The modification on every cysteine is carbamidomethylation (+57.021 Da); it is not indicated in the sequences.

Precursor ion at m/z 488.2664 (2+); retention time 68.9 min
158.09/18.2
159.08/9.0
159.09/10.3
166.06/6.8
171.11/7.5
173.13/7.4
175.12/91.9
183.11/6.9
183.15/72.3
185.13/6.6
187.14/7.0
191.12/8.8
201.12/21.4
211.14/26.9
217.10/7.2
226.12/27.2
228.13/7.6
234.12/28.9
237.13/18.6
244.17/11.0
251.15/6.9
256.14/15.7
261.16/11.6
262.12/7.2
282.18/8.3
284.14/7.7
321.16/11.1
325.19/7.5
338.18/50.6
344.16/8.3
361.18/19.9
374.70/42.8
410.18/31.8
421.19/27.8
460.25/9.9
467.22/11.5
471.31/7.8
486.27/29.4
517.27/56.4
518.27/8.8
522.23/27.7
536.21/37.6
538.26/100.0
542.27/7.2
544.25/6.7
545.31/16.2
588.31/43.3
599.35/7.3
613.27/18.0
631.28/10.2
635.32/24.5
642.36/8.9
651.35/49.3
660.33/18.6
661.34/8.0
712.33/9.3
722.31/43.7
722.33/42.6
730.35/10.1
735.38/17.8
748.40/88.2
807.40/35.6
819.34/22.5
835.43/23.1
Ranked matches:
1) GGLPIAEYR	very strong
Modifications: none
Elemental formula: C44H70N12O13
Calculated mass: 974.5185 Da
Share of listed intensity explained: 33%
Cleavages seen: 6 of 8
Protein: ATPase (SPO2113, Q5LRL2)
Protein positions: 127-135
Organism: Ruegeria pomeroyi
Precursor neutral mass: 974.518 Da
Residues the ladder does not order: G1-L3
Identified fragments: 175.12 -> y1 +R, 338.18 -> y2 +Y, 467.22 -> y3 +E, 538.26 -> y4 +A, 651.35 -> y5 +I, 748.40 -> y6 +P, 374.70 -> y6²⁺, 228.13 -> b3 +GGL, 325.19 -> b4 +P, 158.09 -> y1-NH3, 321.16 -> y2-NH3, 282.18 -> internal-PIA

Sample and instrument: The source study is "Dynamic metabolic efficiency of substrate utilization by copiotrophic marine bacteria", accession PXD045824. The study's record names Alteromonas macleodii and Ruegeria pomeroyi DSS-3. Sample details: strain: DSS-3; material: cells; medium: glucose + acetate. Protease for the digest: trypsin. The measurements were made on Orbitrap Fusion.